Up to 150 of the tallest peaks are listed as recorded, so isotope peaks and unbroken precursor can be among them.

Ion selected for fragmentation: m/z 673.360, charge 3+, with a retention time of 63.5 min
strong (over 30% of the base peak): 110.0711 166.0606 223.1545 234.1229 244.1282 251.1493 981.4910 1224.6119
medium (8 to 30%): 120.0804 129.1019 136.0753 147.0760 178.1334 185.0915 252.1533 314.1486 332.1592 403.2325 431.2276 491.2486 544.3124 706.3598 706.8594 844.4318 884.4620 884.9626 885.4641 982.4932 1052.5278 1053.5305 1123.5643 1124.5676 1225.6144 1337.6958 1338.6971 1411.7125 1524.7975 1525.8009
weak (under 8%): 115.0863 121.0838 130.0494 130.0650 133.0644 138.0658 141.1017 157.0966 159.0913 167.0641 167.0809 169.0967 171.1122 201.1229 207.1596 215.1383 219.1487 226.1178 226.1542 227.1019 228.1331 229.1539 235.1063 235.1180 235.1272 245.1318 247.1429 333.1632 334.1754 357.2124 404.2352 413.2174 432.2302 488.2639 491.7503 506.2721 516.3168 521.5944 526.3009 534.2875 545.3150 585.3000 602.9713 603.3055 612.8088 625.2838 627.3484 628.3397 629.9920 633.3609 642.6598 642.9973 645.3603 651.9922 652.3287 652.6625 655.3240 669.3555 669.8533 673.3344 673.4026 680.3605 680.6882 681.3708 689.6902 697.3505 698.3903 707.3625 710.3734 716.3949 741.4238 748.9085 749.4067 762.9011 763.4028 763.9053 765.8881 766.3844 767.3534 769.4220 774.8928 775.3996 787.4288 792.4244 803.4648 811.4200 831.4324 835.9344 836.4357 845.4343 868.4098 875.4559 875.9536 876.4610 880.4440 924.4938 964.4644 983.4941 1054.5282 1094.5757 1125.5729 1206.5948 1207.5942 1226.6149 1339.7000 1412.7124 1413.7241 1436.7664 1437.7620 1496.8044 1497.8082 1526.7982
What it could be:
* IHPSFVLTAAHCLRDIPQ | 99%
Mods: none; Molecular formula: C91H144N26O24S; Calculated mass: 2017.0568 Da; Share of listed intensity explained: 64%; Source protein: Myeloblastin (PRTN3, P24158); Protein's organism: Homo sapiens; Observed mass: 2017.058 Da
What each peak is:
mz,ion
251.15,b2
244.13,y2
110.07,immonium H
1224.61,y11
981.49,y8
223.15,a2
332.16,internal PSF
1052.53,y9
1123.56,y10
120.08,immonium F
431.23,internal PSFV
1337.70,y12
884.46,y16++
844.43,y7
1225.61,y11 M+1
884.96,y16++ M+1
314.15,internal PSF-H2O
982.49,y8 M+1
1338.70,y12 M+1
1053.53,y9 M+1
185.09,internal PS
1124.57,y10 M+1
885.46,y16++ M+2
252.15,b2 M+1
147.08,y1
544.31,internal PSFVL
491.25,y8++
845.43,y7 M+1
1226.61,y11 M+2
741.42,y6
1436.77,y13
432.23,internal PSFV M+1
167.08,internal PS-H2O
875.46,y16-H2O++
245.13,y2 M+1
157.10,internal PS-CO
1339.70,y12 M+2
333.16,internal PSF M+1
836.44,y15++ M+1
226.12,y2-H2O
628.34,y5
227.10,y2-NH3
835.93,y15++
215.14,internal LT
235.12,internal HP
964.46,y8-NH3
681.37,b6
247.14,internal FV
983.49,y8 M+2
235.11,internal SF
219.15,internal FV-CO
645.36,internal PSFVLT
875.95,y16-H2O++ M+1
1437.76,y13 M+1
334.18,internal SFV
669.36,y12++
876.46,y16-H2O++ M+2
1054.53,y9 M+2
1125.57,y10 M+2
1207.59,y11-NH3
792.42,y14++
357.21,y3
491.75,y8++ M+1
121.08,immonium F M+1
669.85,y12++ M+1
1206.59,y11-H2O
710.37,y13-NH3++
130.05,y1-NH3
612.81,y11++
545.32,internal PSFVL M+1
831.43,b15++

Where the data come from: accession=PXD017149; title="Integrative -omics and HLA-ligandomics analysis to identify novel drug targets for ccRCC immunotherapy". Species of origin: Homo sapiens. Sample details: material: tumor tissue; clinical group: clear cell renal cell carcinoma; extract: HLA class II peptides (Tü39 and L243 immunoprecipitation). There was no protease digestion in this experiment. Fragmentation by HCD; spectra measured on LTQ Orbitrap.